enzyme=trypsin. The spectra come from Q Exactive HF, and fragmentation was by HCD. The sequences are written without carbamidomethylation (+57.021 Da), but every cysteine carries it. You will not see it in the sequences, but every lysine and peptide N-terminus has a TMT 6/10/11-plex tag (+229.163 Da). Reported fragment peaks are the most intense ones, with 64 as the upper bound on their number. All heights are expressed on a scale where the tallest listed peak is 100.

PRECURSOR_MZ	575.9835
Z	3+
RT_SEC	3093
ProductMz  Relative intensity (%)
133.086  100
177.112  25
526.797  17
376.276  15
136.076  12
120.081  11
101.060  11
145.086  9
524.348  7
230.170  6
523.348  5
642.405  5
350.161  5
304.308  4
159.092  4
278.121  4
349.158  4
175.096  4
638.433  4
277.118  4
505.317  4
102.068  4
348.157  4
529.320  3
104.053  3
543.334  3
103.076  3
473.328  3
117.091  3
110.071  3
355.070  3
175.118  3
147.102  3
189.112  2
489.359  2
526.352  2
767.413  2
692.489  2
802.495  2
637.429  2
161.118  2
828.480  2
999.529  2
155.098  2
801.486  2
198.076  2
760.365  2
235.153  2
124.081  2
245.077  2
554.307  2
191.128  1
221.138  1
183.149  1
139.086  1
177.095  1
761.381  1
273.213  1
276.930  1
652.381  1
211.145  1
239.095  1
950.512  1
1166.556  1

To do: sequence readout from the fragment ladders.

Precursor m/z 575.9835 at 3+ works out to 1724.929 Da neutral mass.

y ladder (C-terminus first), start = water + proton (19.018):
y1 376.276: +357.258 = K(+229.16)
y2 523.348: +147.072 = F
y3 652.381: +129.033 = E
y4 767.413: +115.032 = D
Step from the final y ion to the whole peptide (MH+): 958.52 = an open gap

Here is the b series, read from the N-terminus and starting from a proton (1.007):
b? 543.334: +542.327 = an open gap
b? 642.405: +99.071 = V
b? 828.480: +186.075 = W

The complement of y 767.413 lies 131.05 from b 828.480: M

Combined: <gap 542.327>VWMDEFK. These steps give only the mass of each gap.

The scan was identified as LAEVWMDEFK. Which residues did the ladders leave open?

The gap of 542.327 is [TMT6plex]-LAE, calculated 542.327.
Its calculated mass is 1724.921 Da, and the precursor gives 1724.929.

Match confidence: firm, 99%
Ion assignments: y1+ = 376.28, F immonium = 120.08, cleaved tag = 230.17, y2+ = 523.35, b4+ = 642.41, W immonium = 159.09, M immonium = 104.05, b3+ = 543.33, y4+ = 767.41, b5+ = 828.48, y3+ = 652.38